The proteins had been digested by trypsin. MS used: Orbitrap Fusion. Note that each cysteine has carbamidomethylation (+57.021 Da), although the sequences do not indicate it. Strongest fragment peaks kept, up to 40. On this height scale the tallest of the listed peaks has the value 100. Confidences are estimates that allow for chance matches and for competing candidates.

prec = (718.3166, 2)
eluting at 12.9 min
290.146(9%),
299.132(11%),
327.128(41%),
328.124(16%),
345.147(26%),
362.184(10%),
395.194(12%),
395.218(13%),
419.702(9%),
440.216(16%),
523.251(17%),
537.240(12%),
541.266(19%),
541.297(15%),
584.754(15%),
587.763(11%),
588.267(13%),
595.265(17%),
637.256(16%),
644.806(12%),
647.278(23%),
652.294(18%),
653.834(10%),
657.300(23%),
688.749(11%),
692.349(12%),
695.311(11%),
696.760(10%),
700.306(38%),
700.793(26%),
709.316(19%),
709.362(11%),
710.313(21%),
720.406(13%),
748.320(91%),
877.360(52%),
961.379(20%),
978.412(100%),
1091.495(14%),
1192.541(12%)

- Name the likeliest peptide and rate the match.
  1. ENTLTETQNDDR (confidence 99%)

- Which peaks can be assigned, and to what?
  290.146 [y2], 327.128 [b3-18], 440.216 [b4-18], 537.240 [y9-18^2], 541.266 [b5-18], 588.267 [y10-17^2], 647.278 [y5], 709.316 [prec-18^2], 748.320 [y6], 877.360 [y7], 961.379 [y8-17], 978.412 [y8], 1091.495 [y9], 1192.541 [y10]

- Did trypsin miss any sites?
  No site was missed.